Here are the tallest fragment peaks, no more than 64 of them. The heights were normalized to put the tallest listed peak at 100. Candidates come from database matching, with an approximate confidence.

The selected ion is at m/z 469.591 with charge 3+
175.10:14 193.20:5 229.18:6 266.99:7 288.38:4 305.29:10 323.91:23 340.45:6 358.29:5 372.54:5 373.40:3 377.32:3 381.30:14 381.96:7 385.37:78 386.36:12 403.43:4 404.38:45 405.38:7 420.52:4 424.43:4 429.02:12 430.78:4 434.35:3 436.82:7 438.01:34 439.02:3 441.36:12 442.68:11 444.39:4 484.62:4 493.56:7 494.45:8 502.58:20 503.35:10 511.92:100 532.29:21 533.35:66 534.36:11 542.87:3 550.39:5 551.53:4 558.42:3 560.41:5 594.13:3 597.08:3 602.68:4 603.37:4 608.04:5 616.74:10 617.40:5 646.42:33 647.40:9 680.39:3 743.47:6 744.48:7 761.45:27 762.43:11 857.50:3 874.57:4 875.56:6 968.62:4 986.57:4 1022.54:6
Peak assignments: {"y_1 +R": 175.10, "y_3 +PL": 385.37, "y_4 +M[+15.9949]": 532.29, "y_7 +LDN": 874.57, "y_7²⁺": 438.01, "b_1 +[+304.2054]-V": 404.38, "b_2 +E": 533.35, "b_5 +LDN": 875.56, "b_6 +M[+15.9949]": 1022.54, "b_6²⁺": 511.92, "b_7²⁺ +P": 560.41, "b_8²⁺ +L": 616.74, "y_5²⁺ or b_3²⁺": 323.91, "y_6²⁺ or b_4²⁺": 381.30, "b_3 or y_5": 646.42, "b_4 or y_6": 761.45, "y_3 M+1": 386.36, "b_1 M+1": 405.38, "b_2 M+1": 534.36}
Interpretation: [+304.2054]-VELDNM[+15.9949]PLR [firm, 99%]
Modifications: an iTRAQ 8-plex tag on the N-terminus and oxidation on M6
Calculated mass: 1405.7542 Da
Explained intensity: 66%
Cleavages seen: 6 of 8
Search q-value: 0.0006
Protein match: Non-POU domain-containing octamer-binding protein (Nono, Q5FVM4)
Observed mass: 1405.751 Da
Stretches of unproven order: L3-N5

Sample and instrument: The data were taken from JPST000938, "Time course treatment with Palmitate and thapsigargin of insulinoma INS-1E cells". The biological material was derived from Rattus rattus. Experimental condition: material: INS-1E insulinoma cells; strain: INS-1E. The digestion used trypsin. Mass spectrometer: LTQ Orbitrap Velos. Fragmentation method: CID. Low-resolution MS/MS; allow 0.5 m/z on fragment masses.